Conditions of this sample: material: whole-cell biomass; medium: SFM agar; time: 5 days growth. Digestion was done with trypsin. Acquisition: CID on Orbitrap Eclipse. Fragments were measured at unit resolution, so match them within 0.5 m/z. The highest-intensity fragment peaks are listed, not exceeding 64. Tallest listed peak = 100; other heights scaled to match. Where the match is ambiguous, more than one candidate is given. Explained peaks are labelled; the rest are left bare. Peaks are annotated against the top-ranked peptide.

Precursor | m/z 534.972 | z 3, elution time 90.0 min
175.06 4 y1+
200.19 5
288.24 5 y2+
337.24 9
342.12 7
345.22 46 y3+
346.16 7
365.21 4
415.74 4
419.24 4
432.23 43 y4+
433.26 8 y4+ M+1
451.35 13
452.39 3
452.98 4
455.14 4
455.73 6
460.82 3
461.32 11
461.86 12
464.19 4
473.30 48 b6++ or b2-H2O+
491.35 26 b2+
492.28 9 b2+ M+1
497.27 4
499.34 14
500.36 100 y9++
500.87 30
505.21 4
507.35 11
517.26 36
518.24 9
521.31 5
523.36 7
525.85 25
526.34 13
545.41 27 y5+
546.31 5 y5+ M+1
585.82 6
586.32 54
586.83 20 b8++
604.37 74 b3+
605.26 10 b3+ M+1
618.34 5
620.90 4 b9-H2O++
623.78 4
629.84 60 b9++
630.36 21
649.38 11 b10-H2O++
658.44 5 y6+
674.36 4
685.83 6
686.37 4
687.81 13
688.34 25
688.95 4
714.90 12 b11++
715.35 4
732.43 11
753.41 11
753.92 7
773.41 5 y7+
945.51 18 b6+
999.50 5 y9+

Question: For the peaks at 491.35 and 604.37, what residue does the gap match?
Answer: It works out to 113.02, which fits leucine or isoleucine (L/I) (residue mass 113.08).

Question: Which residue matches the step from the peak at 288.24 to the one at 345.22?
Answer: The spacing comes out at 56.98. That corresponds to glycine (G), residue mass 57.02.

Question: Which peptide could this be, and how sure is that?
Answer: [TMTpro]-DALPEDLLSGIR, confident

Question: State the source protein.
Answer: Putative two-component system response regulator (KY5_3847, A0A291QBN3), residues 105 to 116.

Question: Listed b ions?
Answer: b2, b3, b6, b8, b9 and b11.

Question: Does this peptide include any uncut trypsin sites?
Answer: None were missed.

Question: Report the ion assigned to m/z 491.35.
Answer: For m/z 491.35, the assignment is b2+: the first 2 residues (DA), charge 1+.